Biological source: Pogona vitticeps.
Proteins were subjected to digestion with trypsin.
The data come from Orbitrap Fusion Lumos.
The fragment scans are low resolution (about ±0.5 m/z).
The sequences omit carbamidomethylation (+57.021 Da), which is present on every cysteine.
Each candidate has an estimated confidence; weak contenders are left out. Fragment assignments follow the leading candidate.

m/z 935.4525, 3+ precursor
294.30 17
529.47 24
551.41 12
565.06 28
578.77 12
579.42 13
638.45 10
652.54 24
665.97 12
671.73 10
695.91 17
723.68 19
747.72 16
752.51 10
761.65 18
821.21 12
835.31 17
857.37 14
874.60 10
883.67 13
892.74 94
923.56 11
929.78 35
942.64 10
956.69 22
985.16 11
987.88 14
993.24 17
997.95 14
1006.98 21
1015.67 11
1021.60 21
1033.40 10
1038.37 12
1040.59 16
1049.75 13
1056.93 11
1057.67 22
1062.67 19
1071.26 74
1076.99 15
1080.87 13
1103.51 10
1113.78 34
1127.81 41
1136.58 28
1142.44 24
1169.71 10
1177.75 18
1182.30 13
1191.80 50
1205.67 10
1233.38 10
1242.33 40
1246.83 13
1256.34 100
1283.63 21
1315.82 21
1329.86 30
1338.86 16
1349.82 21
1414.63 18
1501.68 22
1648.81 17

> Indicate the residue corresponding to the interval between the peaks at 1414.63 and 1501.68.
The peaks are 87.05 apart, matching serine (S) with residue mass 87.03.

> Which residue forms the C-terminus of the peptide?
Lysine, i.e. K.

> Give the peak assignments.
y2 +FK 294.30, y4 +QE 551.41, y8 1021.60, y9 +D 1136.58, y10 +F 1283.63, y11 +M 1414.63, y12 +S 1501.68, y13 +F 1648.81, y14^2+ +V 874.60, y23^2+ 1246.83, b11 1057.67, b11^2+ 529.47, b12^2+ +V 578.77, b13^2+ +F 652.54, b14^2+ +S 695.91, b15^2+ +M 761.65, b16^2+ +F 835.31, b17^2+ +D 892.74, b18^2+ +Q 956.69, b19^2+ +T 1006.98, b20^2+ +Q 1071.26, b21^2+ +I 1127.81, b22^2+ +Q 1191.80, b23^2+ +E 1256.34, b24^2+ +F 1329.86, y24-H2O^2+ 1315.82, b11-NH3 1040.59, b19-H2O^2+ 997.95, y24^3+ or b17-H2O^2+ 883.67, parent-H2O^3+ 929.78

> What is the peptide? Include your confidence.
{"RRAAAEGGSSNVFSMFDQTQIQEFK": "99%"}

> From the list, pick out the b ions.
b11, b12, b13, b14, b15, b16, b17, b18, b19, b20, b21, b22, b23 and b24.

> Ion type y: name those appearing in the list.
y2, y4, y8, y9, y10, y11, y12, y13, y14 and y23.

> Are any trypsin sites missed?
Total missed: 2 (after R1 and R2).

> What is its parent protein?
Myosin regulatory light chain 11 (MYL11, A0A6J0V8L8), residues 8 to 32.